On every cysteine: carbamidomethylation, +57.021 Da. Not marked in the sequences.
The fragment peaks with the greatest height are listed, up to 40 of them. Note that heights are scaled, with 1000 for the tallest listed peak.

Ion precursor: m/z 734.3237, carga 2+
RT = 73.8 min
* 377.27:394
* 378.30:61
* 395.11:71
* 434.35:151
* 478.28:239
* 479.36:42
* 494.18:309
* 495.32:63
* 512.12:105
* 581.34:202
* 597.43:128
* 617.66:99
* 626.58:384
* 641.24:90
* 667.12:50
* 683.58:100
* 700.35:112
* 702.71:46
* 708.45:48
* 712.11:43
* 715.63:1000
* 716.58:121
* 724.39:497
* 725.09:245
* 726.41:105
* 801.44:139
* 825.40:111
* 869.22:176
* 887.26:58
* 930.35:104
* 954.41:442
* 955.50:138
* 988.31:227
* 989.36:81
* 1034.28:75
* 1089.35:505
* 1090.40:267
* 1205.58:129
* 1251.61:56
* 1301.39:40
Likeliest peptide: FDDCETLFSEAK[+6.0201], 80%
Measured neutral mass: 1466.633 Da
Assigned peaks: y6 at 700.35 | y7 +T at 801.44 | y8 +E at 930.35 | y10 +DC at 1205.58 | b5 at 667.12 | p-H2O++ at 725.09

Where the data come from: Species of origin: Saccharomyces cerevisiae. The sample: material: daughter cells; treatment: alpha-factor synchronization; time: one cell cycle after G1 release; fraction: fraction 1. Digestion: trypsin. Instrument: LTQ Orbitrap. The fragment scans are low resolution (about ±0.5 m/z).